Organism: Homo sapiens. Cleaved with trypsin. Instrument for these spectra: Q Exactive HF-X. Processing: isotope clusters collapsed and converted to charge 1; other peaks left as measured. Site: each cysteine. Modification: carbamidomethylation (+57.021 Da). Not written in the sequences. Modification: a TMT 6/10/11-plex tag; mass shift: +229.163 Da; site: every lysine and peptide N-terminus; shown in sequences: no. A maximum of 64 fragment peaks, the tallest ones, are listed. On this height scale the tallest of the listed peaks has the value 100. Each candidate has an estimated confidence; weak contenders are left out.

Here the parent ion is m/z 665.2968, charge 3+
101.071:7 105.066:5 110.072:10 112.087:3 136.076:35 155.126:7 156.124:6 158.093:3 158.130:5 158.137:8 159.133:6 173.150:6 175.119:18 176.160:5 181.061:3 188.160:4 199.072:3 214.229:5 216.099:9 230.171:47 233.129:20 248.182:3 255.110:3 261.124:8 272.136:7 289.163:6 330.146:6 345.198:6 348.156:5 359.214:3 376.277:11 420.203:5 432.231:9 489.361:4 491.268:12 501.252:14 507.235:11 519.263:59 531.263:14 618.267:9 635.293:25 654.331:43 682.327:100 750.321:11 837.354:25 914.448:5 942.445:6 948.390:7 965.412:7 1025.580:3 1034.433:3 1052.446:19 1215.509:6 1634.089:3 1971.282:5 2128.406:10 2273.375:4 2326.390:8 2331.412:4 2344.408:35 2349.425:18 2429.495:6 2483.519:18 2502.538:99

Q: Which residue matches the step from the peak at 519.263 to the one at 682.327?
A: The step is 163.064; tyrosine (Y) has residue mass 163.063 and matches it.

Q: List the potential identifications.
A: DSSYPYSQSDQSMNR
Conf.: very strong, 99%

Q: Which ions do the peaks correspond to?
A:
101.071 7 immonium Q
105.066 5 ?
110.072 10 ?
112.087 3 immonium R-NH3
136.076 35 immonium Y
155.126 7 ?
156.124 6 ?
158.093 3 y1-NH3
158.130 5 ?
158.137 8 ?
159.133 6 ?
173.150 6 ?
175.119 18 y1
176.160 5 ?
181.061 3 ?
188.160 4 ?
199.072 3 ?
214.229 5 ?
216.099 9 internal SQ
230.171 47 tag ion
233.129 20 internal YP-CO
248.182 3 ?
255.110 3 ?
261.124 8 internal YP
272.136 7 y2-NH3
289.163 6 y2
330.146 6 internal SYP-H2O
345.198 6 b1
348.156 5 internal SYP
359.214 3 ?
376.277 11 ?
420.203 5 y3
432.231 9 b2
489.361 4 ?
491.268 12 a3
501.252 14 b3-H2O
507.235 11 y4
519.263 59 b3
531.263 14 ?
618.267 9 y5-NH3
635.293 25 y5
654.331 43 a4
682.327 100 b4
750.321 11 y6
837.354 25 y7
914.448 5 a6
942.445 6 b6
948.390 7 y8-NH3
965.412 7 y8
1025.580 3 ?
1034.433 3 y9-H2O
1052.446 19 y9
1215.509 6 y10
1634.089 3 ?
1971.282 5 ?
2128.406 10 ?
2273.375 4 ?
2326.390 8 ?
2331.412 4 ?
2344.408 35 ?
2349.425 18 ?
2429.495 6 ?
2483.519 18 ?
2502.538 99 ?

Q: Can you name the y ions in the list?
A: y1, y2, y3, y4, y5, y6, y7, y8, y9 and y10.

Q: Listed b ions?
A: b1, b2, b3, b4 and b6.